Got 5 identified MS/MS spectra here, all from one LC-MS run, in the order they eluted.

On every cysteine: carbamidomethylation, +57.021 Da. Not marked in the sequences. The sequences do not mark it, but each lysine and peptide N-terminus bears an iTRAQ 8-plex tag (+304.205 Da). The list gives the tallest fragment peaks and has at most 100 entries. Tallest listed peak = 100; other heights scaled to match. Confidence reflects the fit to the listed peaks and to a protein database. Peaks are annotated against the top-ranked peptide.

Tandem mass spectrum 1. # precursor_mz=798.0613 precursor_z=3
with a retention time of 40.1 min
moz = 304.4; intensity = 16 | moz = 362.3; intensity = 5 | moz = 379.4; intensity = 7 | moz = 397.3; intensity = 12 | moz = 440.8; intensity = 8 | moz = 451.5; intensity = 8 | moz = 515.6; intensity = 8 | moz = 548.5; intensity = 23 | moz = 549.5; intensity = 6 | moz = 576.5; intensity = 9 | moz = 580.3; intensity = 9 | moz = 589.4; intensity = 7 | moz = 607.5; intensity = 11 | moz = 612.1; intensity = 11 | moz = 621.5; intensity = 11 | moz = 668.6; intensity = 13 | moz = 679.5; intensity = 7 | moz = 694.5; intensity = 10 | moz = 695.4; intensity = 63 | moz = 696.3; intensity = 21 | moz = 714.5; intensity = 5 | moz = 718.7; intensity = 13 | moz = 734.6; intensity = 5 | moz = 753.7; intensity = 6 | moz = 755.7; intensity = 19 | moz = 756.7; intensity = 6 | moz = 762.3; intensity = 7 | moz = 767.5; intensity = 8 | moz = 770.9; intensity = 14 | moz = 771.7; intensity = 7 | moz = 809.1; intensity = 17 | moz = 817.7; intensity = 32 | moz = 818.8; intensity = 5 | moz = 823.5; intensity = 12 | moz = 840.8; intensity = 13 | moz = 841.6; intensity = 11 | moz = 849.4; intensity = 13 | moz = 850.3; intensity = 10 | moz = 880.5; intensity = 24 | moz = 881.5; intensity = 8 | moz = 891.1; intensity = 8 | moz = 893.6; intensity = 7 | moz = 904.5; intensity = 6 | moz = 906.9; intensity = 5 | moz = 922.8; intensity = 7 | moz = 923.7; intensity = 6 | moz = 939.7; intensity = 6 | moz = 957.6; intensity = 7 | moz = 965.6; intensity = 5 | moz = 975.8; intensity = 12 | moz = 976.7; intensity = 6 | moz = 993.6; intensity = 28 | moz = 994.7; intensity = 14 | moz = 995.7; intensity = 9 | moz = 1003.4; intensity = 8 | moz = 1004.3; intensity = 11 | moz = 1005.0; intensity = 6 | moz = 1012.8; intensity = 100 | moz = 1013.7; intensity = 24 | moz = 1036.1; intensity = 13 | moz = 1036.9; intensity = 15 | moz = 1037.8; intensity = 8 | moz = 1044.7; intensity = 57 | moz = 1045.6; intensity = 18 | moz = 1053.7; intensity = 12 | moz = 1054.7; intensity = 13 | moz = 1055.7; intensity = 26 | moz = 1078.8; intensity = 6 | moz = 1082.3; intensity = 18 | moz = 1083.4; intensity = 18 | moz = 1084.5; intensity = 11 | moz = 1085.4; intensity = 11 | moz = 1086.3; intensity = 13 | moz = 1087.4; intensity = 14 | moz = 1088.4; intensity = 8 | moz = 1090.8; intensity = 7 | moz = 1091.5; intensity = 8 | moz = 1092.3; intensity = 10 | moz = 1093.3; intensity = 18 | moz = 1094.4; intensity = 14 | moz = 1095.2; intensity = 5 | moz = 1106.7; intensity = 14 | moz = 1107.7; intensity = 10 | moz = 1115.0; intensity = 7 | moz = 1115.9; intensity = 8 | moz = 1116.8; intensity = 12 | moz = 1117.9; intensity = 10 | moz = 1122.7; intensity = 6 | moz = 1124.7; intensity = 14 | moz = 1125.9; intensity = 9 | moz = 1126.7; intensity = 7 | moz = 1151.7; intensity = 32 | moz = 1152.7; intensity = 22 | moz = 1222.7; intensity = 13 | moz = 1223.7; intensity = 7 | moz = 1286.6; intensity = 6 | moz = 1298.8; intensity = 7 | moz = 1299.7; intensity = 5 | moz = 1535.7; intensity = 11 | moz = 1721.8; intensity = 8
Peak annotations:
m/z 607.5: y2+
m/z 304.4: y2++
m/z 397.3: y4++
m/z 1286.6: y8+
m/z 849.4: y12++
m/z 906.9: y13++
m/z 362.3: b1+
m/z 580.3: b2+
m/z 695.4: b3+
m/z 823.5: b4+
m/z 880.5: b5+
m/z 993.6: b6+
m/z 1106.7: b7+
m/z 893.6: b13++
m/z 589.4: y2-H2O+
m/z 965.6: a6+
m/z 696.3: b3+ iso1
m/z 881.5: b5+ iso1
m/z 994.7: b6+ iso1
m/z 1107.7: b7+ iso1
Suggested sequence: GW[Dioxidation]DQGLLGM[Oxidation]CEGEKR
Chance of being right: 90%
Precursor error: -6.3 ppm; Cleavages seen: 9 of 14; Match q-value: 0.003

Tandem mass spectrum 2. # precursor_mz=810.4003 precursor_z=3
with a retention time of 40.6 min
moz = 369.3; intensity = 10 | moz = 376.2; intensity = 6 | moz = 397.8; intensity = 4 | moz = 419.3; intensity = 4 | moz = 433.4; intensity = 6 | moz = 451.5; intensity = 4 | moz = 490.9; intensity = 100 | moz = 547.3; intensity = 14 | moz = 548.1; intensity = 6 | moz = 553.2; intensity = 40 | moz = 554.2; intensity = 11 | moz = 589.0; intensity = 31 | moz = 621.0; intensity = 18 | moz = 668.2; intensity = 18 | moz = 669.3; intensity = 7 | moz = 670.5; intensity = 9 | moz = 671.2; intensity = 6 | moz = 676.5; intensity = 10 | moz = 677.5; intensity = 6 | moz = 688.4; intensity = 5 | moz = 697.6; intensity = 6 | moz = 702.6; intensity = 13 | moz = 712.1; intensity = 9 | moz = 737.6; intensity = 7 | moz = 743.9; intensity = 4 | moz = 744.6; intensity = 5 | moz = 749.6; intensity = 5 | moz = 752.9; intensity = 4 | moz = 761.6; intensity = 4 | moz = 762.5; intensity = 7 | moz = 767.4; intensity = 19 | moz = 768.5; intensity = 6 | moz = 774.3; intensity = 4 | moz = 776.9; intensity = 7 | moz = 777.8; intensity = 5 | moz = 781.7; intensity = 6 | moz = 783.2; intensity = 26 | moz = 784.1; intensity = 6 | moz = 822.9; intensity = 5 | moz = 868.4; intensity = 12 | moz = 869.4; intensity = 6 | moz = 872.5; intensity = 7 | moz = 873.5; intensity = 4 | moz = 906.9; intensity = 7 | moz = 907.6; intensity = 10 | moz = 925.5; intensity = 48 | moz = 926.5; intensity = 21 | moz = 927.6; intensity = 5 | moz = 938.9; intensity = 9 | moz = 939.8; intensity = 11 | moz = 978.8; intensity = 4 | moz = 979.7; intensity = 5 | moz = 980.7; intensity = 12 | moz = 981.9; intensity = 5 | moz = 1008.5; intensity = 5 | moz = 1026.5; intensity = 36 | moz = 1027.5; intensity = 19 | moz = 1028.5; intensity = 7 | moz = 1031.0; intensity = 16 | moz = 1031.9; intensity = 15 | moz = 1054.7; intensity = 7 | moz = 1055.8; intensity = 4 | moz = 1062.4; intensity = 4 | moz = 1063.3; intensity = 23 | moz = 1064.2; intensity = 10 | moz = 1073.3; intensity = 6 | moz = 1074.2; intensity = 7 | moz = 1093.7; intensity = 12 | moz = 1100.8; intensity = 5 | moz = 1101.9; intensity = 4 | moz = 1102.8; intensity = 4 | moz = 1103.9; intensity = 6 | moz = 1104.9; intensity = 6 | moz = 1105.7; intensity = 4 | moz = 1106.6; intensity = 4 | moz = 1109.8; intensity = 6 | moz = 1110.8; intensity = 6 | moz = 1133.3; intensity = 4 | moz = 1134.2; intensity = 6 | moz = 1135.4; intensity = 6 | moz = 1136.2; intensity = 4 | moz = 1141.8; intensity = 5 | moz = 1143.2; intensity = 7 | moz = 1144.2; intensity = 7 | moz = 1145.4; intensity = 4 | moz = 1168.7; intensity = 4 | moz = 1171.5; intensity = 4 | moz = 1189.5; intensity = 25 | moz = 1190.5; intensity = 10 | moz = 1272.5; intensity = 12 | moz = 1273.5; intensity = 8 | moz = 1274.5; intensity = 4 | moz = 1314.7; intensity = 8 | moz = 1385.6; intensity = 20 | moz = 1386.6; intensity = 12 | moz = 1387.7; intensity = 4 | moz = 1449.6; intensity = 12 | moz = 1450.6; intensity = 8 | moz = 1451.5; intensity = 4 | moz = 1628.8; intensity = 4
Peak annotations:
m/z 553.2: y3+
m/z 668.2: y4+
m/z 767.4: y5+
m/z 868.4: y6+
m/z 925.5: y7+
m/z 1026.5: y8+
m/z 1189.5: y9+
m/z 1449.6: y11+
m/z 783.2: y12++
m/z 737.6: b1+
m/z 369.3: b1++
m/z 397.8: b2++
m/z 980.7: b4+
m/z 490.9: b4++
m/z 1093.7: b5+
m/z 547.3: b5++
m/z 621.0: b6++
m/z 702.6: b7++
m/z 938.9: b12++
m/z 376.2: y2-NH3+
m/z 1008.5: y8-H2O+
m/z 1171.5: y9-H2O+
m/z 554.2: y3+ iso1
m/z 669.3: y4+ iso1
m/z 768.5: y5+ iso1
m/z 869.4: y6+ iso1
m/z 926.5: y7+ iso1
m/z 1027.5: y8+ iso1
m/z 1190.5: y9+ iso1
m/z 1450.6: y11+ iso1
Suggested sequence: KGADIM[Oxidation]YTGTVDCW[Dioxidation]R
Chance of being right: 90%
Precursor error: -7.6 ppm; Cleavages seen: 12 of 14; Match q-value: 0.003

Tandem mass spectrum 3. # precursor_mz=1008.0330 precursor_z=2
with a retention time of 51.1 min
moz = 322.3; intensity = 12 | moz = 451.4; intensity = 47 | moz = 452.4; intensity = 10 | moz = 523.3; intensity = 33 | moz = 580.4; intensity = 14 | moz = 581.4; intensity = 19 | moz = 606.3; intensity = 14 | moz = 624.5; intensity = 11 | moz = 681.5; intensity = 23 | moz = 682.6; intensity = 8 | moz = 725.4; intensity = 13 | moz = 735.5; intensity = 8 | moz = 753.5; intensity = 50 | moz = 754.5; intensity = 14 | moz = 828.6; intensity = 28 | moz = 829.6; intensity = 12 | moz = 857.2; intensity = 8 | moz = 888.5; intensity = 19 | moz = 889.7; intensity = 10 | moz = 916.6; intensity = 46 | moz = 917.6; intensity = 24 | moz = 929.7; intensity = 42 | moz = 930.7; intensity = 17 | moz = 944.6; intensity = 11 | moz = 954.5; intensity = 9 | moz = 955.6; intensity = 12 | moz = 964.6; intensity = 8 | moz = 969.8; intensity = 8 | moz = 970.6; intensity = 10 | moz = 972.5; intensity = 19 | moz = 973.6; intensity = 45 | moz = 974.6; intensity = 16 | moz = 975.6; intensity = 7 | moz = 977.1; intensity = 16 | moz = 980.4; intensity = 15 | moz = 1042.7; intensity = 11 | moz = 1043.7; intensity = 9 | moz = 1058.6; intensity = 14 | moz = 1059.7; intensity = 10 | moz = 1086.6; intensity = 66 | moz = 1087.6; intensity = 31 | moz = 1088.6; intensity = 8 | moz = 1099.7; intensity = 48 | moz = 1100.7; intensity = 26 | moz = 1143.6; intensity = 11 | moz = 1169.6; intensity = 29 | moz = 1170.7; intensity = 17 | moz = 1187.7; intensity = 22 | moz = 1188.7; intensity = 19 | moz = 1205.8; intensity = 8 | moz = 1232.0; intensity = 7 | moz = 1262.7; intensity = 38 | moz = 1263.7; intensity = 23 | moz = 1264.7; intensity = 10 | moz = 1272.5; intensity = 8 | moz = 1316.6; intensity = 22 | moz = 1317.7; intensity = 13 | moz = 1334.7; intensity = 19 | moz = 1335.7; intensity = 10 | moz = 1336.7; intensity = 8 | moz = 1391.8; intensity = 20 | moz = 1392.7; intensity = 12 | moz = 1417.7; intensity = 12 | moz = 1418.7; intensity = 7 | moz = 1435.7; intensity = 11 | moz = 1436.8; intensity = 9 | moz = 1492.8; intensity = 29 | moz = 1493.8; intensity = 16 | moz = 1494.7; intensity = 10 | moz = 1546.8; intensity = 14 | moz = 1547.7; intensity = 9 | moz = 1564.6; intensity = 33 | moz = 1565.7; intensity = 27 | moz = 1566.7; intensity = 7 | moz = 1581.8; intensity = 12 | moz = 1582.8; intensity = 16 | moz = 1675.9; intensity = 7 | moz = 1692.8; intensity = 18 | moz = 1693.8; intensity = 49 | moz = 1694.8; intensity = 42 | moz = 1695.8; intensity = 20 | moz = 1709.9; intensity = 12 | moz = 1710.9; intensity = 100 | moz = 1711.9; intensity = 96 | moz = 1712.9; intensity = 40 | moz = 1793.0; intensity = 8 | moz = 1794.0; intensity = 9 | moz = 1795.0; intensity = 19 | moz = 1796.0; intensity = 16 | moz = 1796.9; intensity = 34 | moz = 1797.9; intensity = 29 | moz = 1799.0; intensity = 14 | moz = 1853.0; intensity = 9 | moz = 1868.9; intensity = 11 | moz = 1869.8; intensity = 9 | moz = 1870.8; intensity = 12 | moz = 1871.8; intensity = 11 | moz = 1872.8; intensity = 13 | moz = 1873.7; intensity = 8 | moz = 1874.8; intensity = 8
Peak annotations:
m/z 451.4: y1+
m/z 580.4: y2+
m/z 681.5: y3+
m/z 828.6: y4+
m/z 929.7: y5+
m/z 1042.7: y6+
m/z 1099.7: y7+
m/z 1262.7: y8+
m/z 1391.8: y9+
m/z 1492.8: y10+
m/z 523.3: b1+
m/z 624.5: b2+
m/z 753.5: b3+
m/z 916.6: b4+
m/z 973.6: b5+
m/z 1086.6: b6+
m/z 1187.7: b7+
m/z 1334.7: b8+
m/z 1435.7: b9+
m/z 606.3: b2-H2O+
m/z 735.5: b3-H2O+
m/z 955.6: b5-H2O+
m/z 1417.7: b9-H2O+
m/z 1546.8: b10-H2O+
m/z 725.4: a3+
m/z 888.5: a4+
m/z 1058.6: a6+
m/z 452.4: y1+ iso1
m/z 682.6: y3+ iso1
m/z 754.5: b3+ iso1
m/z 829.6: y4+ iso1
m/z 917.6: b4+ iso1
m/z 930.7: y5+ iso1
m/z 974.6: b5+ iso1
m/z 1043.7: y6+ iso1
m/z 1087.6: b6+ iso1
m/z 1100.7: y7+ iso1
m/z 1188.7: b7+ iso1
m/z 1263.7: y8+ iso1
m/z 1335.7: b8+ iso1
m/z 1392.7: y9+ iso1
m/z 1436.8: b9+ iso1
m/z 1493.8: y10+ iso1
m/z 1547.7: b10-H2O+ iso1
Suggested sequence: W[Dioxidation]TEYGLTFTEK
Chance of being right: 90%
Precursor error: +0.3 ppm; Cleavages seen: 10 of 10; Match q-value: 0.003

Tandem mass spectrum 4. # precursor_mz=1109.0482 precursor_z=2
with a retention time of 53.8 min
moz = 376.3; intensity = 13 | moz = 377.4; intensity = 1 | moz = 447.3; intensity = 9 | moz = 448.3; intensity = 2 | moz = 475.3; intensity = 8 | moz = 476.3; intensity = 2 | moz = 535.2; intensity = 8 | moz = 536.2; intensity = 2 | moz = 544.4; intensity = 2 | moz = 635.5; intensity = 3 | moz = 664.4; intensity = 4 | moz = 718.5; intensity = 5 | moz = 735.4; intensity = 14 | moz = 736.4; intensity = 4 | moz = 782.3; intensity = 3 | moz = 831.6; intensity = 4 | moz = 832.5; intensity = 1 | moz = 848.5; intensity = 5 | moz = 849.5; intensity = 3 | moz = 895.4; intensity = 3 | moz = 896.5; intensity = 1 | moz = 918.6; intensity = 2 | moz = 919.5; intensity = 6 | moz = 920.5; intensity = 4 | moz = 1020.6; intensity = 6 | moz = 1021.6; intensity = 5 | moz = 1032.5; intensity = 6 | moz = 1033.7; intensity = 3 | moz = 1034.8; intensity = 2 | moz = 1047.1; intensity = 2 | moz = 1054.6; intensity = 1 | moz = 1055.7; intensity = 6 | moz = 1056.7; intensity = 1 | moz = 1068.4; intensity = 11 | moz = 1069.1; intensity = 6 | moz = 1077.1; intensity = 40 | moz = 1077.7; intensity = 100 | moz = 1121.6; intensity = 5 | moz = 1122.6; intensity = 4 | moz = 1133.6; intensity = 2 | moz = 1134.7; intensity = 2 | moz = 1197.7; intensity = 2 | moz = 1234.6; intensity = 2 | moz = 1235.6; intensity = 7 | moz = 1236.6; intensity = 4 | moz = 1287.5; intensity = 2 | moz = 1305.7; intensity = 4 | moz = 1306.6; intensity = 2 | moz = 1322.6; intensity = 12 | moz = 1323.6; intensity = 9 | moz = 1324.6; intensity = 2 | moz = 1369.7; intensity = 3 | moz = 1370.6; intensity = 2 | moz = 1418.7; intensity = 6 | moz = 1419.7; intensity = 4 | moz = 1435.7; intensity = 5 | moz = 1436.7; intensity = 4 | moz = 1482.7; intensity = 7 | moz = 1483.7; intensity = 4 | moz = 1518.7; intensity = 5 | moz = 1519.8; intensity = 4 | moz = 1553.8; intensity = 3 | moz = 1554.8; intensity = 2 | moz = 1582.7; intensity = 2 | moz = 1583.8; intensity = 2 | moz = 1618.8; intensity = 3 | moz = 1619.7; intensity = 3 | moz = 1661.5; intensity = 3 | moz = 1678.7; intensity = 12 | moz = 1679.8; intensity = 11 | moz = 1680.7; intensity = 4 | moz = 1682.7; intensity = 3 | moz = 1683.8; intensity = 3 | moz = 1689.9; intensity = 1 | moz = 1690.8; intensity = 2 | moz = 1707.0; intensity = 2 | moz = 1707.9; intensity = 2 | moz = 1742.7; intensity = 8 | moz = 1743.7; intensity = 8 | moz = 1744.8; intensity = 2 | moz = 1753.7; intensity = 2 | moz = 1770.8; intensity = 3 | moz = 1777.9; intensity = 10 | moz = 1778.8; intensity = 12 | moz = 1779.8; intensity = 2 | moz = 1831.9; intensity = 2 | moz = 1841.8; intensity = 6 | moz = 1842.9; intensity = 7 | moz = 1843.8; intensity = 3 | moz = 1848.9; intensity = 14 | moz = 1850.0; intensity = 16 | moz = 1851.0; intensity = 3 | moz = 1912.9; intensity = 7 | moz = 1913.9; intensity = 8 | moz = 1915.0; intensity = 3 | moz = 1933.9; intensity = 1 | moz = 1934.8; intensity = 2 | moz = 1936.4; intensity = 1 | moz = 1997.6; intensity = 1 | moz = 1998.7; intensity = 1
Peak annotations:
m/z 535.2: y4+
m/z 664.4: y5+
m/z 735.4: y6+
m/z 848.5: y7+
m/z 919.5: y8+
m/z 1020.6: y9+
m/z 1121.6: y10+
m/z 1235.6: y11+
m/z 1322.6: y12+
m/z 1435.7: y13+
m/z 1742.7: y15+
m/z 1841.8: y16+
m/z 376.3: b1+
m/z 475.3: b2+
m/z 635.5: b3+
m/z 782.3: b4+
m/z 895.4: b5+
m/z 1369.7: b10+
m/z 1482.7: b11+
m/z 1553.8: b12+
m/z 1682.7: b13+
m/z 1305.7: y12-NH3+
m/z 1418.7: y13-NH3+
m/z 447.3: a2+
m/z 1068.4: a7+
m/z 377.4: b1+ iso1
m/z 476.3: b2+ iso1
m/z 536.2: y4+ iso1
m/z 736.4: y6+ iso1
m/z 849.5: y7+ iso1
m/z 896.5: b5+ iso1
m/z 920.5: y8+ iso1
m/z 1021.6: y9+ iso1
m/z 1122.6: y10+ iso1
m/z 1236.6: y11+ iso1
m/z 1306.6: y12-NH3+ iso1
m/z 1323.6: y12+ iso1
m/z 1370.6: b10+ iso1
m/z 1419.7: y13-NH3+ iso1
m/z 1436.7: y13+ iso1
m/z 1483.7: b11+ iso1
m/z 1554.8: b12+ iso1
m/z 1683.8: b13+ iso1
m/z 1743.7: y15+ iso1
m/z 1842.9: y16+ iso1
Suggested sequence: AVCM[Oxidation]LSNTTAIAEAW[Dioxidation]AR
Chance of being right: 85%
Precursor error: -2.4 ppm; Cleavages seen: 13 of 16; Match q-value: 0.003

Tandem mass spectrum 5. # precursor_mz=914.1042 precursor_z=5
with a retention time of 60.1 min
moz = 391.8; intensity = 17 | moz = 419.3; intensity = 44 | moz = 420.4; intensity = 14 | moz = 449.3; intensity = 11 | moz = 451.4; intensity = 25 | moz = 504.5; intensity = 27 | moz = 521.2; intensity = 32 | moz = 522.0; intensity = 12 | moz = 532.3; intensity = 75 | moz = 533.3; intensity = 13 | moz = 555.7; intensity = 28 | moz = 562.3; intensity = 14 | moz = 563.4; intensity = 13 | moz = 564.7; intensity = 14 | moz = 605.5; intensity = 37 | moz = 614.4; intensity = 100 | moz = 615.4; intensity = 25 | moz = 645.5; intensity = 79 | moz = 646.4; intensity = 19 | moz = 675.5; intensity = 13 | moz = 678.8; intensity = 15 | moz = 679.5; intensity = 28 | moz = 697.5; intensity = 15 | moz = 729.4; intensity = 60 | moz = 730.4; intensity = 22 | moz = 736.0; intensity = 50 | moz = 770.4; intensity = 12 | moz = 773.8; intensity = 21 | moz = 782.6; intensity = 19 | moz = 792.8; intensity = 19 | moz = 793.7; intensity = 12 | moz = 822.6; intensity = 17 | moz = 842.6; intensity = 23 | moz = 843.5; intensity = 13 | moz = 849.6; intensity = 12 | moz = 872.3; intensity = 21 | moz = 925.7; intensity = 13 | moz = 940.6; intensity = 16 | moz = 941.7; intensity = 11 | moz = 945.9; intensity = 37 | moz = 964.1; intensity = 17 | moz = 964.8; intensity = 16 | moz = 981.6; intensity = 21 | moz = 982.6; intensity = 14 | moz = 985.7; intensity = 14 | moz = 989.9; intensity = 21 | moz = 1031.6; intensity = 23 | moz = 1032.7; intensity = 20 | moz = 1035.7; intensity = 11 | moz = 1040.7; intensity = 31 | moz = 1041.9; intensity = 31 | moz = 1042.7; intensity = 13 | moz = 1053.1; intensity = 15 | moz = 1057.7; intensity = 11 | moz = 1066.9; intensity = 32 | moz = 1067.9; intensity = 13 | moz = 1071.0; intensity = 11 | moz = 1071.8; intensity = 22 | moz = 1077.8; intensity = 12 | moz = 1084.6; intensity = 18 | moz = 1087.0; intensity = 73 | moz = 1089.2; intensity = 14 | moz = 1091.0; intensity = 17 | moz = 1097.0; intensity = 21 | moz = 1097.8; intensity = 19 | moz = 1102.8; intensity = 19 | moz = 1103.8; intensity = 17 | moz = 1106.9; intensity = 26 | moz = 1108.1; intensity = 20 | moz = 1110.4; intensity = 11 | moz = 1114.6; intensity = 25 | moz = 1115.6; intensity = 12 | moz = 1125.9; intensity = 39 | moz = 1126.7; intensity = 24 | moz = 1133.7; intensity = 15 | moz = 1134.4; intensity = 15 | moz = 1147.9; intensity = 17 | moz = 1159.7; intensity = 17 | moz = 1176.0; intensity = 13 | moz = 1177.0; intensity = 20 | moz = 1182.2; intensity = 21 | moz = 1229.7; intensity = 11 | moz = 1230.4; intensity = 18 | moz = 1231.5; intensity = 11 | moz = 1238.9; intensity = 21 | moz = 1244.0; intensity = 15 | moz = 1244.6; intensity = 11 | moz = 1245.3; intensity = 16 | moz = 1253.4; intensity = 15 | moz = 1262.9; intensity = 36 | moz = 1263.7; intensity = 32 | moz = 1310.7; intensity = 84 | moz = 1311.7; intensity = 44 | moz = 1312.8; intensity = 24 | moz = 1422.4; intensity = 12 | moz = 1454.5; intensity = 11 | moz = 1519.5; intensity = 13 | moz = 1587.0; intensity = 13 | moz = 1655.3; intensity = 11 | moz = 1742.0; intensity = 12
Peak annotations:
m/z 451.4: y1+
m/z 614.4: y2+
m/z 729.4: y3+
m/z 842.6: y4+
m/z 1084.6: y6+
m/z 1310.7: y8+
m/z 945.9: y10++
m/z 419.3: b1+
m/z 532.3: b2+
m/z 645.5: b3+
m/z 782.6: b4+
m/z 391.8: b4++
m/z 521.2: b7++
m/z 822.6: b13++
m/z 736.0: b15+++
m/z 1159.7: b16++
m/z 504.5: a2+
m/z 1244.6: b18++ or y15++
m/z 533.3: b2+ iso1
m/z 615.4: y2+ iso1
m/z 646.4: b3+ iso1
m/z 730.4: y3+ iso1
m/z 843.5: y4+ iso1
m/z 1311.7: y8+ iso1
Suggested sequence: NIIHGSDSVESAEKEIGLWFKPEELIDYK with an M+3 precursor
Chance of being right: 99%
Cleavages seen: 15 of 28

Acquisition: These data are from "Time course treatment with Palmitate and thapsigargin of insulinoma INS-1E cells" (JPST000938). Taxonomy: Rattus rattus. Recorded for this sample: material: INS-1E insulinoma cells; strain: INS-1E. The protein sample was treated with trypsin for digestion. Instrument: LTQ Orbitrap Velos (fragmentation by CID). Fragment masses are of low resolution, good to about 0.5 m/z.